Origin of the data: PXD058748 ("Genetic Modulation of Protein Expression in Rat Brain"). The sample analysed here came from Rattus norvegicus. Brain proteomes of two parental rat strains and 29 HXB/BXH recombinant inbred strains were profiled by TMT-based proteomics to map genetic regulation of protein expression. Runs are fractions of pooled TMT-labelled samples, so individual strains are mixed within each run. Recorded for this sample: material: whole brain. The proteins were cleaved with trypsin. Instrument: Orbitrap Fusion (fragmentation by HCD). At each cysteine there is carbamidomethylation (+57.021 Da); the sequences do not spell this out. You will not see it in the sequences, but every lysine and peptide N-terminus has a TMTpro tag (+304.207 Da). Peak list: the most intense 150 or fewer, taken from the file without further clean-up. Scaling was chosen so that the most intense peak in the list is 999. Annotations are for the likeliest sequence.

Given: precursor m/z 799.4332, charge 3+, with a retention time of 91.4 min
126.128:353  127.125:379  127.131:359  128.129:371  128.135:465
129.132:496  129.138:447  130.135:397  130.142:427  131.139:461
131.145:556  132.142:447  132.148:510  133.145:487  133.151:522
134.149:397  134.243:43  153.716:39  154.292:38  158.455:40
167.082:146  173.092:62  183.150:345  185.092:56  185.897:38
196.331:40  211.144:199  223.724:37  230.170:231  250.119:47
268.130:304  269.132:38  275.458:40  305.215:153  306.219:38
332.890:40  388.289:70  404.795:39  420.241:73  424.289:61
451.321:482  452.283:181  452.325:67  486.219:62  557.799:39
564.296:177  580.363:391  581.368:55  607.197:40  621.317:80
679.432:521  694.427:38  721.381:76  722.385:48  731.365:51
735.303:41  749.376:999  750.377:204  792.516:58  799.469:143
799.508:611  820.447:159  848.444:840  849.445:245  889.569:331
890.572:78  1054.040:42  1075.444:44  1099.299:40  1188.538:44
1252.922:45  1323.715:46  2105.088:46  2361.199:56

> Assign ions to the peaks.
m/z 451.321: y1
m/z 580.363: y2
m/z 679.432: y3
m/z 792.516: y4
m/z 889.569: y5
m/z 420.241: b1
m/z 564.296: b3
m/z 621.317: b4
m/z 749.376: b5
m/z 848.444: b6
m/z 731.365: b5-H2O
m/z 721.381: a5
m/z 820.447: a6
m/z 167.082: internal PS-H2O
m/z 173.092: internal TA
m/z 183.150: internal PI-CO
m/z 185.092: internal PS
m/z 211.144: internal PI
m/z 486.219: internal PSTAE
m/z 305.215: cleaved tag
m/z 126.128: tag reporter
m/z 127.125: tag reporter
m/z 127.131: tag reporter
m/z 128.129: tag reporter
m/z 128.135: tag reporter
m/z 129.132: tag reporter
m/z 129.138: tag reporter
m/z 130.135: tag reporter
m/z 130.142: tag reporter
m/z 131.139: tag reporter
m/z 131.145: tag reporter
m/z 132.142: tag reporter
m/z 132.148: tag reporter
m/z 133.145: tag reporter
m/z 133.151: tag reporter
m/z 134.149: tag reporter
m/z 306.219: cleaved tag isotope
m/z 452.325: y1 isotope
m/z 581.368: y2 isotope
m/z 722.385: a5 isotope
m/z 750.377: b5 isotope
m/z 849.445: b6 isotope
m/z 890.572: y5 isotope

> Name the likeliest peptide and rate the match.
#1 DGSGQVPSTAESSPIVEK (0.99)